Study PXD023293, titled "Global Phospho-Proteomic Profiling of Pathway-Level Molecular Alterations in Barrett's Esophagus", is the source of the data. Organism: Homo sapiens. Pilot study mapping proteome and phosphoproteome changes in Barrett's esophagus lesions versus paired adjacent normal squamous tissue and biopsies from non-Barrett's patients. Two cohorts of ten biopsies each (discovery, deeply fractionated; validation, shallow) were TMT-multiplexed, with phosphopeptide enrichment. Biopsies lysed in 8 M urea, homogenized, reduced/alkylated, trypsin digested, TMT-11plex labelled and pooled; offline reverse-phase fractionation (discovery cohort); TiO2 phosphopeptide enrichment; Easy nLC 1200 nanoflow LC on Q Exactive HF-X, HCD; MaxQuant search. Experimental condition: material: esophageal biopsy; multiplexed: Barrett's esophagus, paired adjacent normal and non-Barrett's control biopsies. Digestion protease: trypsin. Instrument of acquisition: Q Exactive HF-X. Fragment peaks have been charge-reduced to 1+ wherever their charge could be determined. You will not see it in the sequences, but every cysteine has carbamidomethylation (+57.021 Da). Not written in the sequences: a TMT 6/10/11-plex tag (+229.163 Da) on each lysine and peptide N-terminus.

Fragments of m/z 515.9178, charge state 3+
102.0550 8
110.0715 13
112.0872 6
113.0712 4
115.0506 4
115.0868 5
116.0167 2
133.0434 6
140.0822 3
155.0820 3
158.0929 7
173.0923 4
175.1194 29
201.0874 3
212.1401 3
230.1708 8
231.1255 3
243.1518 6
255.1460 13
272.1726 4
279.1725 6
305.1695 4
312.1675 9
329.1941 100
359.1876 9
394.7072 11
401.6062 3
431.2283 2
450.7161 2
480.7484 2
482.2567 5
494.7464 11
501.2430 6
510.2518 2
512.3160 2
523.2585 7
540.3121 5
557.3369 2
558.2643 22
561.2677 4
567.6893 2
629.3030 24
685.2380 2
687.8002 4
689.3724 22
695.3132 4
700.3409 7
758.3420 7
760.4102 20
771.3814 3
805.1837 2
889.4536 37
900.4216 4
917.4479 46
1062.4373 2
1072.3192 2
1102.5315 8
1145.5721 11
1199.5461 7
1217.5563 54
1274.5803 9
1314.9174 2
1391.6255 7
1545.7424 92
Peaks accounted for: 102.0550 = imm(E) | 112.0872 = imm(R-NH3) | 115.0506 = GG internal | 133.0434 = imm(C(cam)) | 155.0820 = GP internal | 158.0929 = y1-NH3 | 173.0923 = AE-CO internal | 175.1194 = y1 | 201.0874 = AE internal | 230.1708 = intact tag | 255.1460 = y2-NH3 | 272.1726 = y2 | 279.1725 = b4++ | 312.1675 = y3-NH3 | 329.1941 = y3 | 359.1876 = b5++ | 394.7072 = b6++ | 450.7161 = b7-NH3++ | 494.7464 = b8++ | 501.2430 = y5 | 523.2585 = b9++ | 540.3121 = b4-NH3 | 557.3369 = b4 | 558.2643 = y6 | 629.3030 = y7 | 700.3409 = b5-NH3 | 758.3420 = y8 | 771.3814 = b6-NH3 | 889.4536 = a7 | 900.4216 = b7-NH3 | 917.4479 = b7 | 1102.5315 = b10 | 1199.5461 = b11-H2O | 1217.5563 = b11 | 1274.5803 = b12 | 1545.7424 = precursor
Possible sequences:
1) RGGGCAEAGGDGPR | high, 99%
Modified residues: only the fixed ones; Calculated monoisotopic mass: 1544.7317 Da; Mass error: -0.1 ppm; Intensity explained: 80%; Cleavages seen: 10 of 13